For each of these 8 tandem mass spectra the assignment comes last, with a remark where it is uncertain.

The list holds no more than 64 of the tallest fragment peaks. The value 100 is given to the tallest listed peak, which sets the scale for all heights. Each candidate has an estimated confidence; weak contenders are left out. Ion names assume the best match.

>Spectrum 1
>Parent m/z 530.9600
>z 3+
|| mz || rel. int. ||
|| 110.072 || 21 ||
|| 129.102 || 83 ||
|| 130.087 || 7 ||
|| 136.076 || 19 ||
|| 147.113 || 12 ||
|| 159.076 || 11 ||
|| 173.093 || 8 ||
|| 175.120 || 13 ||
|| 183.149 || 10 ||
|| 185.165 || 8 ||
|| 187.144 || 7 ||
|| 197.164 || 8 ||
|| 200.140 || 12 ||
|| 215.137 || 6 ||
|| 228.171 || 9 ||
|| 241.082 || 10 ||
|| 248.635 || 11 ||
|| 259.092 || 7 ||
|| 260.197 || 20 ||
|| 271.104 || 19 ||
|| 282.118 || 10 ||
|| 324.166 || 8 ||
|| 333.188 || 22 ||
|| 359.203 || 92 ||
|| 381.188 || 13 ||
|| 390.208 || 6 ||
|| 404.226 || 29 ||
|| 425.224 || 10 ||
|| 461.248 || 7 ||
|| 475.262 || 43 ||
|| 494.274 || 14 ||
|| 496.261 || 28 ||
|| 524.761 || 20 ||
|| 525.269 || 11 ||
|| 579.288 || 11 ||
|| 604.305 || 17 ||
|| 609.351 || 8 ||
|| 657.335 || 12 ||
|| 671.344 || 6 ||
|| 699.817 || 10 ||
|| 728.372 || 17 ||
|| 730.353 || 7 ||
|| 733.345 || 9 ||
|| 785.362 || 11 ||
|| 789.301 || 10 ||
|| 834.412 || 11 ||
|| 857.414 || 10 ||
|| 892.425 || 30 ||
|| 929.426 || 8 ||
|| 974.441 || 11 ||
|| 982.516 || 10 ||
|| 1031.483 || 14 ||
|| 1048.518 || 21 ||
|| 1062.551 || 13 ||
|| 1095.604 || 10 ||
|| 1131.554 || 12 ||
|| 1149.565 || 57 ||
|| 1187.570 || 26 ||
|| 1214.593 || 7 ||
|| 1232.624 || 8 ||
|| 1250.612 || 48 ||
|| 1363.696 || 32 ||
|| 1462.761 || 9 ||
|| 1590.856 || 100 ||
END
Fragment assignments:
y1	175.120
y3	359.203
y4	496.261
y4++	248.635
y5	609.351
y8	892.425
y10	1048.518
y10++	524.761
y11	1149.565
y12	1250.612
y13	1363.696
y14	1462.761
b2	228.171
b10	982.516
b11	1095.604
y10-NH3	1031.483
y11-H2O	1131.554
p	1590.856
immonium H	110.072
Likeliest peptide: KVLTTGVN(-nh3)GELHPSR (moderate)
Measured neutral mass: 1589.858 Da

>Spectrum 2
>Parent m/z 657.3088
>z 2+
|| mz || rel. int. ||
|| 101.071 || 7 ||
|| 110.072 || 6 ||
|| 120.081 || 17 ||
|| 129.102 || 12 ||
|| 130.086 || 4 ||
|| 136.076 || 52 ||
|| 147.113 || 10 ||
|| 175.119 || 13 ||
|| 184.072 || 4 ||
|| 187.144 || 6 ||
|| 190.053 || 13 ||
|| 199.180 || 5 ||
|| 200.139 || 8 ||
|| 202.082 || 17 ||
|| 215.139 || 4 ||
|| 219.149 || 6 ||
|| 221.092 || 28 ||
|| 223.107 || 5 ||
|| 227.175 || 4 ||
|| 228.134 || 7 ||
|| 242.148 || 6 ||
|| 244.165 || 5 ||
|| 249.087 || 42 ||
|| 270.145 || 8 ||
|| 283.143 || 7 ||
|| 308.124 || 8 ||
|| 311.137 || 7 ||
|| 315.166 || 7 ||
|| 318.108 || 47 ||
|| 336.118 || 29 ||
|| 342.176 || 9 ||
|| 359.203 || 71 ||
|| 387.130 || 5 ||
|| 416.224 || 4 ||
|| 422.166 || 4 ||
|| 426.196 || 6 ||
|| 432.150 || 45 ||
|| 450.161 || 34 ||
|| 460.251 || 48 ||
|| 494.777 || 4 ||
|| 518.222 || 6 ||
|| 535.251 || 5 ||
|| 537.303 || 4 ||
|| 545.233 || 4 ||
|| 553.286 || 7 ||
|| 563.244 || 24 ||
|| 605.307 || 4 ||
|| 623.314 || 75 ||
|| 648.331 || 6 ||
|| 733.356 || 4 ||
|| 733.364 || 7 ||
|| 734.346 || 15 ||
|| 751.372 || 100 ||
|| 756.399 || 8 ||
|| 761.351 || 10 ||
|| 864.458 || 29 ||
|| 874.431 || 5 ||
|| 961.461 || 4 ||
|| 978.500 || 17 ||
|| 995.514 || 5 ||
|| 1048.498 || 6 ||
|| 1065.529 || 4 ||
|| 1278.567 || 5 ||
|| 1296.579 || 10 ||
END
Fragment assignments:
y1	175.119
y3	359.203
y4	460.251
y5	623.314
y6	751.372
y7	864.458
y8	978.500
y9	1065.529
b2	249.087
b3	336.118
b4	450.161
b5	563.244
y3-NH3	342.176
y5-H2O	605.307
y6-H2O	733.364
y6-NH3	734.346
y9-NH3	1048.498
b3-H2O	318.108
b4-H2O	432.150
b5-H2O	545.233
a2	221.092
a3	308.124
a4	422.166
a5	535.251
int SN-H2O	184.072
int NI-CO	200.139
int SN	202.082
int NI	228.134
int IQ	242.148
int SNI	315.166
immonium Q	101.071
immonium Y	136.076
Likeliest peptide: (fo)-GYSNIQYTPSR (strong)
Mass error: -1.3 ppm
Measured neutral mass: 1312.603 Da

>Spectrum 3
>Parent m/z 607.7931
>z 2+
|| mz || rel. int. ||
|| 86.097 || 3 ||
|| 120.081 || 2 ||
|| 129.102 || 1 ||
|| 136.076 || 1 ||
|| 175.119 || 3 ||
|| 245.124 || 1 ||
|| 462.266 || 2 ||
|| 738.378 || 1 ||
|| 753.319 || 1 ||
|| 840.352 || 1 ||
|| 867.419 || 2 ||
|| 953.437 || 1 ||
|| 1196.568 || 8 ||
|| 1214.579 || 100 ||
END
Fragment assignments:
y1	175.119
y4	462.266
y6	738.378
y7	867.419
b5	753.319
b6	840.352
b7	953.437
y2-NH3	245.124
p	1214.579
immonium L/I	86.097
immonium F	120.081
immonium Y	136.076
Likeliest peptide: (fo)-YREFESISR (very weak)
Measured neutral mass: 1213.572 Da

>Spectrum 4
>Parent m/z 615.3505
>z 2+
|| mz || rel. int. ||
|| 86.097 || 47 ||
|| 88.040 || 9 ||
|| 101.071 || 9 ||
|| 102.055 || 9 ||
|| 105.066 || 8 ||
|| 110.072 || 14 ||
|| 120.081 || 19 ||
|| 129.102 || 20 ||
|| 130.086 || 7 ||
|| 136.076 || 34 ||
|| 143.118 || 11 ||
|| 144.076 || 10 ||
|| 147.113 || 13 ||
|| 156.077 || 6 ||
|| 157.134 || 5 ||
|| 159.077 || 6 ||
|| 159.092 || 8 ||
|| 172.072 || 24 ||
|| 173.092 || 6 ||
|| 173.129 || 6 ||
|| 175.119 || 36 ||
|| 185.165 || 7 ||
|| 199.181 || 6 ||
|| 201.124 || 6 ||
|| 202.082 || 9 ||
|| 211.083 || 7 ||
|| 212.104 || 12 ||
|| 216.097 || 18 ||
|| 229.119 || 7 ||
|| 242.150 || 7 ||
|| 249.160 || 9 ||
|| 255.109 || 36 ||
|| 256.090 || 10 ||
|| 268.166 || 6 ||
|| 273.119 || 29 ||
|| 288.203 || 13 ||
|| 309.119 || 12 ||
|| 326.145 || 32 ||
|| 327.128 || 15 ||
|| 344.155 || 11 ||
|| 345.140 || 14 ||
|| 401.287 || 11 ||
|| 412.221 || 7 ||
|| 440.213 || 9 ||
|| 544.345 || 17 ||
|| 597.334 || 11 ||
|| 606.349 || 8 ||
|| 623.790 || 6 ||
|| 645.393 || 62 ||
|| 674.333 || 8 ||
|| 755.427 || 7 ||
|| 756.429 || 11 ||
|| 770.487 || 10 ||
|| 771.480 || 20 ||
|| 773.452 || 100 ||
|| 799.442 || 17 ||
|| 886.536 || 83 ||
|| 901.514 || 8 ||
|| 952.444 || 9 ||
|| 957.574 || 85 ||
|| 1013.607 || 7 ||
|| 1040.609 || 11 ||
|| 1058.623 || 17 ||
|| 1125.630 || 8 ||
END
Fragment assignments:
y1	175.119
y2	288.203
y3	401.287
y4	544.345
y5	645.393
y6	773.452
y7	886.536
y8	957.574
y9	1058.623
b2	172.072
b3	273.119
b4	344.155
y6-NH3	756.429
y9-H2O	1040.609
b3-H2O	255.109
b3-NH3	256.090
b4-H2O	326.145
b4-NH3	327.128
b5-NH3	440.213
a2	144.076
int GT	159.077
int TA	173.092
int LQ	242.150
immonium L/I	86.097
immonium Q	101.071
Likeliest peptide: NGTALQTE(me)LIR (strong)
Mass error: +7.2 ppm
Measured neutral mass: 1228.686 Da

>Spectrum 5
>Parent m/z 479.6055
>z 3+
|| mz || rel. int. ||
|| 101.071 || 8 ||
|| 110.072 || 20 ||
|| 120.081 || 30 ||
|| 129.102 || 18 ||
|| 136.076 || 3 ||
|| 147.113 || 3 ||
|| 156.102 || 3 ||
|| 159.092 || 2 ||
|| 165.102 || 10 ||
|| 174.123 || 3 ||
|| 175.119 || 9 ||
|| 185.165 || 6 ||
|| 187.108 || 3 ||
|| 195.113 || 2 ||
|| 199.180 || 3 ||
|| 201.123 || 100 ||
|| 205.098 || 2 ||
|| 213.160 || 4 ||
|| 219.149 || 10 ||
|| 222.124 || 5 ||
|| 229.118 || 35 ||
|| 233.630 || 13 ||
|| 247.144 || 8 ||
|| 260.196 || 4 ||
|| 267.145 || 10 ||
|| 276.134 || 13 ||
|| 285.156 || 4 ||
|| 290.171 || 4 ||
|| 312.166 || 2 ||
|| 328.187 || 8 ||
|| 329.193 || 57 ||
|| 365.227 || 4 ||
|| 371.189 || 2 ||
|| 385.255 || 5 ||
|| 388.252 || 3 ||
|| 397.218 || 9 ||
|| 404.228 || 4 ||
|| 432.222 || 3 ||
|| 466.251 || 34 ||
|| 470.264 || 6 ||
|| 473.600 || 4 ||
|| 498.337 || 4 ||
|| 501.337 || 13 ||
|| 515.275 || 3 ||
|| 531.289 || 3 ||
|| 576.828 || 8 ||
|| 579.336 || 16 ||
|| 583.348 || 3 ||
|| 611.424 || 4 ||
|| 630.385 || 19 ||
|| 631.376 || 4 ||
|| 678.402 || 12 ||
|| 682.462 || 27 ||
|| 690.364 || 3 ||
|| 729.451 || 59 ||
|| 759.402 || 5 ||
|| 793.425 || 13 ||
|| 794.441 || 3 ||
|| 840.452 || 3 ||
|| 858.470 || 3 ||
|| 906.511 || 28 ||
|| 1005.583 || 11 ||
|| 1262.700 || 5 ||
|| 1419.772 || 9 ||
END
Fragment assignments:
y1	175.119
y3	329.193
y3++	165.102
y4	466.251
y4++	233.630
y5	579.336
y5++	290.171
y6	678.402
y7	793.425
y7++	397.218
y8	906.511
y9	1005.583
y10++	576.828
b2	285.156
b3	432.222
b4	531.289
b6	759.402
b7	858.470
b11	1262.700
y3-NH3	312.166
b2-H2O	267.145
b7-H2O	840.452
a1	129.102
a3	404.228
p-H2O+++	473.600
int VI-CO	185.165
int ID-CO	201.123
int VI	213.160
int FV-CO	219.149
int ID	229.118
int FV	247.144
int QF	276.134
int VID	328.187
immonium Q	101.071
immonium H	110.072
immonium F	120.081
Likeliest peptide: (fo)-KQFVIDVLHPGR (weak); K(fo)QFVIDVLHPGR (very weak)
Measured neutral mass: 1435.795 Da

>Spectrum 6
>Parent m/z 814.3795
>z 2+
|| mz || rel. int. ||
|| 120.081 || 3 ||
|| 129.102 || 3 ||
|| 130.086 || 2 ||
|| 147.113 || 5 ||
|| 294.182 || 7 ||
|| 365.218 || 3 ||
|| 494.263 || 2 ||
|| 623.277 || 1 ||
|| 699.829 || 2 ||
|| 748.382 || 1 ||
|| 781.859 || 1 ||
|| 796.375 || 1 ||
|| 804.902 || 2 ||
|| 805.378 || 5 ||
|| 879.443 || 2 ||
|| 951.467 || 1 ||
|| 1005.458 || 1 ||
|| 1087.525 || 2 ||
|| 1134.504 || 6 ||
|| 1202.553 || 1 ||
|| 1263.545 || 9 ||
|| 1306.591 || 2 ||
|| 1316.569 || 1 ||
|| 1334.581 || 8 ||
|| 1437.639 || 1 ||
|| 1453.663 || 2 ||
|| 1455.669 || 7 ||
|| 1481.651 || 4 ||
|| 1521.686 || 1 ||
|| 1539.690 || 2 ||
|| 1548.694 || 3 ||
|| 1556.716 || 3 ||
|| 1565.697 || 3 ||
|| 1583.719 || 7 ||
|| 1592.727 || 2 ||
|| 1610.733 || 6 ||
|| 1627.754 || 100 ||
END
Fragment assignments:
y1	147.113
y2	294.182
y3	365.218
y4	494.263
y13++	699.829
y14	1455.669
y15	1556.716
b12	1134.504
b13	1263.545
b14	1334.581
b15	1481.651
y1-H2O	129.102
y1-NH3	130.086
y15-NH3	1539.690
b14-H2O	1316.569
a14	1306.591
a15	1453.663
p-H2O++	805.378
p	1627.754
immonium F	120.081
Likeliest peptide: ATGPNGEALTAEEAFK + a sodium ion in place of a proton (+21.982 Da) (site open) (weak)
Measured neutral mass: 1626.744 Da

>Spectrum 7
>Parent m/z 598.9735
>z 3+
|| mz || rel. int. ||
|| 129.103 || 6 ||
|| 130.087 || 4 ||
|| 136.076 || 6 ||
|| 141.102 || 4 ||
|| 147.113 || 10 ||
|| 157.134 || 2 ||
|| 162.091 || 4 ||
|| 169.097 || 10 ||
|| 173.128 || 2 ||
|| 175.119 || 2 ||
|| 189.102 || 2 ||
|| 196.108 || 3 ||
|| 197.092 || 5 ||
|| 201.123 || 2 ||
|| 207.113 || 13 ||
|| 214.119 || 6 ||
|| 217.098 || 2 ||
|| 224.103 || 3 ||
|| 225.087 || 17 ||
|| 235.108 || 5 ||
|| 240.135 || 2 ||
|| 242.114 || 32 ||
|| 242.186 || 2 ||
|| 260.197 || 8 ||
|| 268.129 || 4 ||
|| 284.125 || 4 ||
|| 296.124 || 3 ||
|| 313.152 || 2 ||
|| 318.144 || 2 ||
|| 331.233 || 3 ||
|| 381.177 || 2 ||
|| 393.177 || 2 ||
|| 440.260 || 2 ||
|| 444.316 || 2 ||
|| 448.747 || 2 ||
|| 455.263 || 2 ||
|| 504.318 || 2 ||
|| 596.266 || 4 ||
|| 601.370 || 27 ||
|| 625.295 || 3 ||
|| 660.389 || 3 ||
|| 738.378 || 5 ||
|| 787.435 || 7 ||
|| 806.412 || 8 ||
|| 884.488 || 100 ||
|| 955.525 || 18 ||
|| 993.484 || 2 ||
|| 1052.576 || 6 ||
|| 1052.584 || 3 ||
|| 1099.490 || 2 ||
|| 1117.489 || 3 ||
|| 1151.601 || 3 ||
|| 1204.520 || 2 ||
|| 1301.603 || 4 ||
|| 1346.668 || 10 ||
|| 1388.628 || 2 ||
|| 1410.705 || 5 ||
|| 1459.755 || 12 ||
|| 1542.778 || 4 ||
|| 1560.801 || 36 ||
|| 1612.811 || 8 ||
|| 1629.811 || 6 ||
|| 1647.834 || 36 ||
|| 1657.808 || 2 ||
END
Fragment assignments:
y1	147.113
y2	260.197
y3	331.233
y4	444.316
y6	660.389
y11	1346.668
y12	1459.755
y13	1560.801
y14	1647.834
b2	235.108
y1-H2O	129.103
y1-NH3	130.087
y2-H2O	242.186
y13-H2O	1542.778
y14-H2O	1629.811
b2-H2O	217.098
b3-H2O	318.144
a2	207.113
immonium Y	136.076
Likeliest peptide: FSTLNH(cam)TNYSELALK (moderate)
Measured neutral mass: 1793.899 Da

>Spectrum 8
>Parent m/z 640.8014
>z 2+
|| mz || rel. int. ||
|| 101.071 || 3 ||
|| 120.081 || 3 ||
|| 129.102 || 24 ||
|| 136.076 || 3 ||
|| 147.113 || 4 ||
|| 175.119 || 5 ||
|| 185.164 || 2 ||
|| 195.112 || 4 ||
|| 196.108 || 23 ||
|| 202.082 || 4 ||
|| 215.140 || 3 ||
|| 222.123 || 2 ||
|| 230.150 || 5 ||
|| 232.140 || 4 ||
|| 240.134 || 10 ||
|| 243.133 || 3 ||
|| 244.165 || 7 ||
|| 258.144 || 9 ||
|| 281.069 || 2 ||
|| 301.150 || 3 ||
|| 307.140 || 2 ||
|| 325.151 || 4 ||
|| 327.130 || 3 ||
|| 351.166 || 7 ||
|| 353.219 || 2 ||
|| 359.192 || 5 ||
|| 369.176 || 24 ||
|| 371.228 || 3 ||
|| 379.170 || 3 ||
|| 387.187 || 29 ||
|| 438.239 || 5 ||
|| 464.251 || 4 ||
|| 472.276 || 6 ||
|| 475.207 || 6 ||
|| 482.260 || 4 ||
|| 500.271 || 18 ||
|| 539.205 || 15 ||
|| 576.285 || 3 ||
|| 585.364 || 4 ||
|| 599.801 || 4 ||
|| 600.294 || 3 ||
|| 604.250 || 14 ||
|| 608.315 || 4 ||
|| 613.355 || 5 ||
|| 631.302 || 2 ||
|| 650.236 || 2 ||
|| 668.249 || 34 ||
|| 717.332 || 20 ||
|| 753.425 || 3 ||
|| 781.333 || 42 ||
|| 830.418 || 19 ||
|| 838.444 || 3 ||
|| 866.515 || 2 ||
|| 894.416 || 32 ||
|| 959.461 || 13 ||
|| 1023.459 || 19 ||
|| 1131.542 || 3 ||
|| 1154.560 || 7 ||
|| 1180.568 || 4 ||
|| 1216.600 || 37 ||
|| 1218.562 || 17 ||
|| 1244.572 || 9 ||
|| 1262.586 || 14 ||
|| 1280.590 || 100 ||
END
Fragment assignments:
y1	175.119
y2	232.140
y4	539.205
y5	668.249
y6	781.333
y7	894.416
y8	1023.459
y9++	576.285
b2	258.144
b3	387.187
b4	500.271
b5	613.355
y4-CH4SO	475.207
y5-CH4SO	604.250
y5-H2O	650.236
y6-CH4SO	717.332
y7-CH4SO	830.418
y8-CH4SO	959.461
b2-H2O	240.134
b3-H2O	369.176
b4-H2O	482.260
a2	230.150
a3	359.192
a4	472.276
a5	585.364
p	1280.590
int KEL-H2O	353.219
int KEL	371.228
Likeliest peptide: (fo)-TKELLEC(cam)M(ox)GR (strong); T(fo)KELLEC(cam)M(ox)GR (very weak)
Mass error: -1.4 ppm
Measured neutral mass: 1279.588 Da

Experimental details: The sample comes from Arabidopsis thaliana. Peptides were produced with trypsin as the protease. MS instrument: Q Exactive HF. The peak lists were processed by MaxQuant, which moves fragments of known charge to their 1+ m/z.